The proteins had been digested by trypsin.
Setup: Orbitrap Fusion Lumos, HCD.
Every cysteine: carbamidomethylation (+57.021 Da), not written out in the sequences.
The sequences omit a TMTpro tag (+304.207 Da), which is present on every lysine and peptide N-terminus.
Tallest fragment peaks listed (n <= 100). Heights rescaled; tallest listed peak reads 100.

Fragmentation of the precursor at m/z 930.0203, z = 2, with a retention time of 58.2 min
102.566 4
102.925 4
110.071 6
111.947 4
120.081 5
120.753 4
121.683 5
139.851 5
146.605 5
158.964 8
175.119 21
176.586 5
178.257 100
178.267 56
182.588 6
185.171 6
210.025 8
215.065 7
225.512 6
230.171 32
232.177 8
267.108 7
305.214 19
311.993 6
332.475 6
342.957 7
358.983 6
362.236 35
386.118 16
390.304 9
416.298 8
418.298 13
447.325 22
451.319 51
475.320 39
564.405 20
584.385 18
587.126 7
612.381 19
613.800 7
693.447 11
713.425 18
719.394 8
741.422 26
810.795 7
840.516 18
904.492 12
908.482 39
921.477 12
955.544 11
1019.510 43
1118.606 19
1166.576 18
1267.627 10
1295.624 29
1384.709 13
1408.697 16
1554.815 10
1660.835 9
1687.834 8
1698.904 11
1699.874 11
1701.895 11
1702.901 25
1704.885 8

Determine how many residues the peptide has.
10 residues long.

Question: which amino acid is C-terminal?
Lysine, i.e. K.

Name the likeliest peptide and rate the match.
GIHEYDFEIK (90%)

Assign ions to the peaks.
| m/z | ion |
|---|---|
| 110.07 | imm. H |
| 120.08 | imm. F |
| 267.11 | HE internal |
| 305.21 | intact tag |
| 362.24 | b1 |
| 447.33 | a2 |
| 451.32 | y1 |
| 475.32 | b2 |
| 564.41 | y2 |
| 584.39 | a3 |
| 612.38 | b3 |
| 693.45 | y3 |
| 713.43 | a4 |
| 741.42 | b4 |
| 840.52 | y4 |
| 904.49 | b5 |
| 955.54 | y5 |
| 1019.51 | b6 |
| 1118.61 | y6 |
| 1166.58 | b7 |
| 1267.63 | a8 |
| 1295.62 | b8 |
| 1384.71 | y8 |
| 1408.70 | b9 |

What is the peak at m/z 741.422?
The m/z 741.422 peak is b4, meaning the first 4 residues (GIHE), charge 1+.